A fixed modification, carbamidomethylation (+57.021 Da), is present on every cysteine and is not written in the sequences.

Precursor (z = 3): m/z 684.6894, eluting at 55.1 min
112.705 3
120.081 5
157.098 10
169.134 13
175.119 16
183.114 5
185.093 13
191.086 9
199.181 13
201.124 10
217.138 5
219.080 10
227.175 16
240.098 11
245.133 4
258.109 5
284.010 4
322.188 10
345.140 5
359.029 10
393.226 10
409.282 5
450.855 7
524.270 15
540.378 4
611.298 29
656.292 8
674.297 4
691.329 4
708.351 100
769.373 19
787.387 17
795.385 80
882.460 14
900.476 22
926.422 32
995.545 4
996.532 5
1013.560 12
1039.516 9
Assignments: 175.119 (y1 +R), 322.188 (y2 +F), 393.226 (y3 +A), 524.270 (y4 +M), 611.298 (y5 +S), 708.351 (y6 +P), 795.385 (y7 +S), 926.422 (y8 +M), 1039.516 (y9 +L), 201.124 (b2 +LS), 674.297 (b6), 787.387 (b7 +L), 900.476 (b8 +L), 1013.560 (b9 +L), 691.329 (y6-NH3), 183.114 (b2-H2O), 656.292 (b6-H2O), 769.373 (b7-H2O), 882.460 (b8-H2O), 995.545 (b9-H2O), 996.532 (b9-NH3), 157.098 (SP-CO internal), 185.093 (SP internal), 191.086 (MS-CO internal), 199.181 (LL-CO internal), 217.138 (LM-CO internal), 219.080 (MS internal), 227.175 (LL internal), 240.098 (EQ-H2O internal), 245.133 (LM internal), 258.109 (EQ internal), 345.140 (SEQ internal), 120.081 (Imm-F)
Candidate sequences:
1. LSEQESLLLLMSPSMAFR, confident, 99%
Precursor mass error: +1.6 ppm
Protein match: Breakpoint cluster region protein (BCR, P11274)
Residues: 818-835
Organism: Homo sapiens
Neutral mass: 2051.046 Da
Residues the ladder does not order: L1-S2, E3-S6

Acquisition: Taxon: Homo sapiens. The protease here was trypsin. Fragmentation mode: HCD.